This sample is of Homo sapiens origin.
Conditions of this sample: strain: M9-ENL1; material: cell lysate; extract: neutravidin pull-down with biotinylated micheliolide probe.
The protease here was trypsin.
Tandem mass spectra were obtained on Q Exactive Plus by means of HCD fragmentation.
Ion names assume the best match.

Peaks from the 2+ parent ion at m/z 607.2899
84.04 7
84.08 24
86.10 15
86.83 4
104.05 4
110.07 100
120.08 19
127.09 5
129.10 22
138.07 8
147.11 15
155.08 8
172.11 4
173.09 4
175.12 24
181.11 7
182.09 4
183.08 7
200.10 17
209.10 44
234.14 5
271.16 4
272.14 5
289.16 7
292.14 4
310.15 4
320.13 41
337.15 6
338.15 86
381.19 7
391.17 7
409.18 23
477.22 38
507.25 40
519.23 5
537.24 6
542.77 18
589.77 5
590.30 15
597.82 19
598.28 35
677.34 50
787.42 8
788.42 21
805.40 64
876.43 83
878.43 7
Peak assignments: y1 +R 175.12; y2 +N 289.16; y4 +GM 477.22; y6 +SI 677.34; y7 +Q 805.40; y8 +A 876.43; y9^2+ +H 507.25; y10^2+ +A 542.77; b3 +EAH 338.15; b4 +A 409.18; b5 +Q 537.24; y2-NH3 272.14; b2-H2O 183.08; b3-H2O 320.13; b4-H2O 391.17; b5-H2O 519.23; a2 173.09; a3 310.15; a4 381.19; precursor-H2O^2+ 598.28; AQ-CO internal 172.11; AH-CO internal 181.11; AQ internal 200.10; AH internal 209.10; imm(E-H2O) 84.04; imm(L/I) 86.10; imm(M) 104.05; imm(H) 110.07
Candidate: EAHAQSIGMNR (0.99)
Mods: none
Chemical formula: C48H80N18O17S
Monoisotopic mass: 1212.5670 Da
Error: -1.4 ppm
Cleavages seen: 8 of 10
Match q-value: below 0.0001
Taxon: Homo sapiens
Measured neutral mass: 1212.565 Da